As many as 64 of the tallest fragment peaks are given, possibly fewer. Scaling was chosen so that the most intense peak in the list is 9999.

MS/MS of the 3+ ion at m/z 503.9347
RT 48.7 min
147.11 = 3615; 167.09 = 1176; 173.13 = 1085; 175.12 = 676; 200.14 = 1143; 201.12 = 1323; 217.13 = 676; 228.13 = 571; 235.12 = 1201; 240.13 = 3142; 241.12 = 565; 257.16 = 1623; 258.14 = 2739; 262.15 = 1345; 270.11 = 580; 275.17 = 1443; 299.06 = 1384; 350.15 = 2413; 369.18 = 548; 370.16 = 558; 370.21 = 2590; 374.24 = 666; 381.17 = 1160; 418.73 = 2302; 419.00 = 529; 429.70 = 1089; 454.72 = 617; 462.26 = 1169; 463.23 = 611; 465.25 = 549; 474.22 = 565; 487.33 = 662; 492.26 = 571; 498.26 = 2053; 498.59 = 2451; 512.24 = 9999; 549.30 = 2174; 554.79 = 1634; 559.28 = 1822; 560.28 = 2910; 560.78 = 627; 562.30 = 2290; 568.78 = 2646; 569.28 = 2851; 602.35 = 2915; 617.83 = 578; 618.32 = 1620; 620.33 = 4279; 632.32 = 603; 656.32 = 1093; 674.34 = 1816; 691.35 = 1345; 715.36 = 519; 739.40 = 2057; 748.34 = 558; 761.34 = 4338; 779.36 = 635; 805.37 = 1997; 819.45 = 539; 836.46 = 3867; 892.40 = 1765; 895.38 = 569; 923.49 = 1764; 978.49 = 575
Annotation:
147.11	y1 +K
275.17	y2 +Q
374.24	y3 +V
487.33	y4 +I
602.35	y5 +D
739.40	y6 +H
370.21	y6++
836.46	y7 +P
418.73	y7++
923.49	y8 +S
562.30	y10++ +SL
691.35	y12++ +EE
258.14	b2 +KE
474.22	b4 +ES
674.34	b6 +LS
454.72	b8++ +PH
512.24	b9++ +D
568.78	b10++ +I
618.32	b11++ +V
257.16	y2-H2O
819.45	y7-NH3
617.83	y11-H2O++
240.13	b2-H2O
241.12	b2-NH3
369.18	b3-H2O
370.16	b3-NH3
569.28	b5-H2O
656.32	b6-H2O
498.26	p-NH3+++
173.13	int(SL-CO)
200.14	int(VQ-CO)
201.12	int(SL)
228.13	int(VQ)
235.12	int(PH)
350.15	int(PHD)
463.23	int(PHDI)
465.25	int(HDIV)
498.59	p-NH3+++ 13C
Top candidate: KEESLSPHDIVQK (0.99)
Mods: none
Calculated monoisotopic mass: 1508.7835 Da
Precursor error: -0.8 ppm
Protein match: Uncharacterized protein (Bd0217, Q6MR80)
Protein positions: 110-122
Protein's organism: Bdellovibrio bacteriovorus
Observed mass: 1508.782 Da
Stretches of unproven order: none

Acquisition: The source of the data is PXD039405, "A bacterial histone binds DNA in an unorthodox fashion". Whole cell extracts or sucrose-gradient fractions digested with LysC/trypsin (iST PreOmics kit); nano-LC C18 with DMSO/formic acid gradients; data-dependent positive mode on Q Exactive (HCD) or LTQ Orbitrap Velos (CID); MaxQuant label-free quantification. The sample: organism: Bdellovibrio bacteriovorus; material: cells; extract: whole cell extract; method: Q Exactive, HCD, 120 min gradient. The proteins underwent trypsin digestion. Tandem mass spectra were obtained by HCD.